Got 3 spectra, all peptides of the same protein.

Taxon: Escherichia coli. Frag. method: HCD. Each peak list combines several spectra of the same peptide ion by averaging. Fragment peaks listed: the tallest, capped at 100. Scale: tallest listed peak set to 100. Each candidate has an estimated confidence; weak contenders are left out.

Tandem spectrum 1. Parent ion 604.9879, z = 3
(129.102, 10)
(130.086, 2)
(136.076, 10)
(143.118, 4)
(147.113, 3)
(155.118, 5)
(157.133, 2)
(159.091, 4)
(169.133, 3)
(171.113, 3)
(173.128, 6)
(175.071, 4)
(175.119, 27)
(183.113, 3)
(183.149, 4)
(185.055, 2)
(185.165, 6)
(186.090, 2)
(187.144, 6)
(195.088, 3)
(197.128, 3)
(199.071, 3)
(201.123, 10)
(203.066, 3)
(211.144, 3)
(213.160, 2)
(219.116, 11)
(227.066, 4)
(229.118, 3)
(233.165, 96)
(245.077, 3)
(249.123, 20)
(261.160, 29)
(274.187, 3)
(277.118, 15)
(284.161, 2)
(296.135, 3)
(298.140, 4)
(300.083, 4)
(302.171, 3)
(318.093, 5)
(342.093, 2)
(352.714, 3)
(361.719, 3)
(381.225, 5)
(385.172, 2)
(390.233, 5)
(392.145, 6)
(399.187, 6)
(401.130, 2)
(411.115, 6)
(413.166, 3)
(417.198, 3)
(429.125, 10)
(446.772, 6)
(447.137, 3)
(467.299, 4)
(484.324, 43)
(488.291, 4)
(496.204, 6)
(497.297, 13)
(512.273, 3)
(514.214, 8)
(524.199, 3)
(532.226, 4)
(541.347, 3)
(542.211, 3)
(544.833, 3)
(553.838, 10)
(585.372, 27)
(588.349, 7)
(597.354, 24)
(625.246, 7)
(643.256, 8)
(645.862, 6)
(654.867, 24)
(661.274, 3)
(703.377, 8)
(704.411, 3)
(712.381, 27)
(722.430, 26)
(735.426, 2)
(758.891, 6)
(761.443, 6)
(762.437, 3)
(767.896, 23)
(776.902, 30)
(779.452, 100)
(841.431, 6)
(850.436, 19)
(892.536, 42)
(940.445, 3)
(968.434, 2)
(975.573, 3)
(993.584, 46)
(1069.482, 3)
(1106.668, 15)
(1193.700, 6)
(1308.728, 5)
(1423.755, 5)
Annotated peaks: 175.119 y_1 +R; 274.187 y_2 +V; 484.324 y_4 +PL; 585.372 y_5 +T; 722.430 y_6 +H; 361.719 y_6 2+; 779.452 y_7 +G; 390.233 y_7 2+; 892.536 y_8 +I; 446.772 y_8 2+; 993.584 y_9 +T; 497.297 y_9 2+; 1106.668 y_10 +L; 553.838 y_10 2+; 1193.700 y_11 +S; 597.354 y_11 2+; 1308.728 y_12 +N(deam); 654.867 y_12 2+; 1423.755 y_13 +D; 712.381 y_13 2+; 776.902 y_14 2+ +E; 850.436 y_15 2+ +F; 261.160 b_2 +IF; 467.299 y_4-NH3; 352.714 y_6-H2O 2+; 761.443 y_7-H2O; 381.225 y_7-H2O 2+; 975.573 y_9-H2O; 488.291 y_9-H2O 2+; 544.833 y_10-H2O 2+; 588.349 y_11-H2O 2+; 645.862 y_12-H2O 2+; 703.377 y_13-H2O 2+; 767.896 y_14-H2O 2+; 841.431 y_15-H2O 2+; 233.165 a_2; 143.118 int. IG-CO; 171.113 int. IG; 173.128 int. SL-CO; 175.071 int. N(deam)S-CO; 183.113 int. SL-H2O; 183.149 int. PL-CO; 185.055 int. N(deam)S-H2O; 185.165 int. LV-CO; 195.088 int. GH; 201.123 int. SL; 203.066 int. N(deam)S; 211.144 int. PL; 213.160 int. LV; 227.066 int. ED-H2O; 245.077 int. ED; 249.123 int. FE-CO; 277.118 int. FE; 284.161 int. SLT-H2O; 296.135 int. GHT; 300.083 int. DN(deam)S-H2O; 302.171 int. SLT; 318.093 int. DN(deam)S; 392.145 int. FED; 417.198 int. N(deam)SLT; 447.137 int. EDN(deam)S; 762.437 y_7-H2O isotope
Possible peptides:
* IFEDN(deam)SLTIGHTPLVR (prob. 0.99)

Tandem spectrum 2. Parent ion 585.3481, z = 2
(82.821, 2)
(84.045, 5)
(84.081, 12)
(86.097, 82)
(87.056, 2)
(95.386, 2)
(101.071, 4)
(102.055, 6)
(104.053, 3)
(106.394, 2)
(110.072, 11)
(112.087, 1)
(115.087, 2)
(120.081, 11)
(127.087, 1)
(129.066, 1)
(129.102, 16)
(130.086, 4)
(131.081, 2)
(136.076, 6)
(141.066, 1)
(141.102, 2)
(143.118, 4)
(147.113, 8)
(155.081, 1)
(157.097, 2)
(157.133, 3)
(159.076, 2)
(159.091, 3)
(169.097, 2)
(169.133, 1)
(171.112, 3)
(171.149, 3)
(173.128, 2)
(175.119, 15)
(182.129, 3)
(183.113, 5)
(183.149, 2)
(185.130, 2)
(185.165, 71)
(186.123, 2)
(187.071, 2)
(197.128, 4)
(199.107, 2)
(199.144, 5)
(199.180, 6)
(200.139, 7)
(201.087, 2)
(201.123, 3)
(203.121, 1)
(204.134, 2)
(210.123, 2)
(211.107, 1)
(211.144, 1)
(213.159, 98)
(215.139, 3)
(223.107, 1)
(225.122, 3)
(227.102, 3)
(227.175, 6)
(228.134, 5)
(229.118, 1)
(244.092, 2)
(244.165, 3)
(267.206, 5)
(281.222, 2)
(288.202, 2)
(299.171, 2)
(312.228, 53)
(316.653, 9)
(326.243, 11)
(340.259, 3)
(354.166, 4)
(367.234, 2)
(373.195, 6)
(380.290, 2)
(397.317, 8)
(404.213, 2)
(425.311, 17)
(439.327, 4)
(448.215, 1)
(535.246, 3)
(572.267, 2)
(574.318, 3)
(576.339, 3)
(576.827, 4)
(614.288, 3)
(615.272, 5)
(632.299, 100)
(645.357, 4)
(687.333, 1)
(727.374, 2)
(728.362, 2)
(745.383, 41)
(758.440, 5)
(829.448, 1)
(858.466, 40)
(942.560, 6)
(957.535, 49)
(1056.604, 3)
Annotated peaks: 175.119 y_1 +R; 448.215 y_4 +SGE; 535.246 y_5 +S; 632.299 y_6 +P; 316.653 y_6 2+; 745.383 y_7 +L; 373.195 y_7 2+; 858.466 y_8 +I; 957.535 y_9 +V; 1056.604 y_10 +V; 213.159 b_2 +IV; 312.228 b_3 +V; 425.311 b_4 +I; 614.288 y_6-H2O; 615.272 y_6-NH3; 727.374 y_7-H2O; 728.362 y_7-NH3; 185.165 a_2; 397.317 a_4; 576.339 precursor-H2O 2+; 159.076 int. GE-CO; 171.149 int. VV-CO; 183.149 int. LP-CO; 187.071 int. GE; 199.144 int. VV; 199.180 int. IL-CO; 211.144 int. LP; 227.175 int. IL; 326.243 int. VIL; 84.045 imm E-H2O; 86.097 imm L/I; 102.055 imm E; 112.087 imm R-NH3
Possible peptides:
* IVVILPSSGER (prob. 0.99)

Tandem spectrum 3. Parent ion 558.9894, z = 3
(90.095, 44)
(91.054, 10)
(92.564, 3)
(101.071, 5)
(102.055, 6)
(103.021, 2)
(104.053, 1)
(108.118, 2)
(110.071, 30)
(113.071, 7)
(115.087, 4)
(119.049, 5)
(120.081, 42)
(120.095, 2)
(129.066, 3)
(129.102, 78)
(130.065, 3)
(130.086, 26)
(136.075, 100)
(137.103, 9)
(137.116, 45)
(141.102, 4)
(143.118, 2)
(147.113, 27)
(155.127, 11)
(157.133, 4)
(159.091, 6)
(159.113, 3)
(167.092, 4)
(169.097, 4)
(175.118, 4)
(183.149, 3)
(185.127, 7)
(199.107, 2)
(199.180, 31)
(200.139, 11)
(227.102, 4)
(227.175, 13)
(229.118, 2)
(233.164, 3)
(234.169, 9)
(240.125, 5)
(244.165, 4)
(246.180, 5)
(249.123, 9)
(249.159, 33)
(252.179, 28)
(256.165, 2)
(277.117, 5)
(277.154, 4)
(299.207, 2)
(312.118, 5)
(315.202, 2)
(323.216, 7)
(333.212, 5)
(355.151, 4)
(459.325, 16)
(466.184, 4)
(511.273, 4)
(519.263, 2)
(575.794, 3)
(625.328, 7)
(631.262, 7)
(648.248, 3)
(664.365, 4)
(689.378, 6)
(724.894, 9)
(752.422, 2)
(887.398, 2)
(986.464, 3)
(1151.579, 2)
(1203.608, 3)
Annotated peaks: 147.113 y_1 +K; 246.180 y_2 +V; 333.212 y_3 +S; 664.365 y_6 +PSF; 511.273 y_9 2+ +SRN; 575.794 y_10 2+ +E; 625.328 y_11 2+ +V; 689.378 y_12 2+ +K; 724.894 y_13 2+ +A; 227.175 b_2 +IL; 129.102 y_1-H2O; 130.086 y_1-NH3; 315.202 y_3-H2O; 199.180 a_2; 299.207 int. AKV; 102.055 imm E; 120.081 imm F
Possible peptides:
* ILAKVESRNPSFSVK (prob. 0.99)

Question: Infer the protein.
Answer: Cysteine synthase A (cysK, P0ABK5).

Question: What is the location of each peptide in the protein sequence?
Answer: IFEDNSLTIGHTPLVR (4-19), ILAKVESRNPSFSVK (28-42), IVVILPSSGER (295-305).

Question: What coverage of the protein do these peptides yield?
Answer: The protein has 323 residues and they cover 42 of them (13%).